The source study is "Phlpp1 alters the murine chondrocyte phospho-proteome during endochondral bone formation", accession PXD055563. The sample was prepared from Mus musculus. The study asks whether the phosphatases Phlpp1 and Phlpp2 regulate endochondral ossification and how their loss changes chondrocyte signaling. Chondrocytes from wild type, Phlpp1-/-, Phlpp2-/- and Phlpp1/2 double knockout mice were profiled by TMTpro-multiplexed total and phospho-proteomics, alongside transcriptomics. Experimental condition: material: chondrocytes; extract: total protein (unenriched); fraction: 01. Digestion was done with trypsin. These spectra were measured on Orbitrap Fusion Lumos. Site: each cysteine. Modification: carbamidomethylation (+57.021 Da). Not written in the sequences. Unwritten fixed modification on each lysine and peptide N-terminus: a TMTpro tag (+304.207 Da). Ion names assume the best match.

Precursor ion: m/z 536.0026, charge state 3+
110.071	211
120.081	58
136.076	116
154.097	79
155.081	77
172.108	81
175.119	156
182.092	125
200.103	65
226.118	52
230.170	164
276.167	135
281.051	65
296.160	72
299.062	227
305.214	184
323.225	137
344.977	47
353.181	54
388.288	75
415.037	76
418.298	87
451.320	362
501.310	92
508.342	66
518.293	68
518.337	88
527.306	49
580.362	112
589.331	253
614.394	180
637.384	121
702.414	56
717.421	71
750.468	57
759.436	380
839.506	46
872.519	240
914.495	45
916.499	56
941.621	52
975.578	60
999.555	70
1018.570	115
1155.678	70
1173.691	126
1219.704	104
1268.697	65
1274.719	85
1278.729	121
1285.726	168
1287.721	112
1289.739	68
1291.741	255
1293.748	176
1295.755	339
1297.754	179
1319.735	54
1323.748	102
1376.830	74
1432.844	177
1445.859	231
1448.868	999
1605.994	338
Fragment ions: tag ion at 305.214 | y1 at 451.320 | b2-NH3 at 501.310 | b2 at 518.337 | y2 at 580.362 | b3-NH3 at 614.394 | y3 at 637.384 | y4 at 750.468 | b5-NH3 at 839.506 | y6 at 975.578 | b8 at 1155.678 | prec at 1605.994
Top candidate: GRLPQLGEK
Confidence in the match: highly likely
Also possible: nothing close
Modified residues: only the fixed ones | Theoretical neutral mass: 1604.9859 Da | Mass error: +0.0 ppm | Explained intensity: 19% | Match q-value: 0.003 | Protein match: Cell cycle and apoptosis regulator protein 2 (Ccar2, Q8VDP4) | Position in protein: 85-93 | Species: Mus musculus | Precursor neutral mass: 1604.986 Da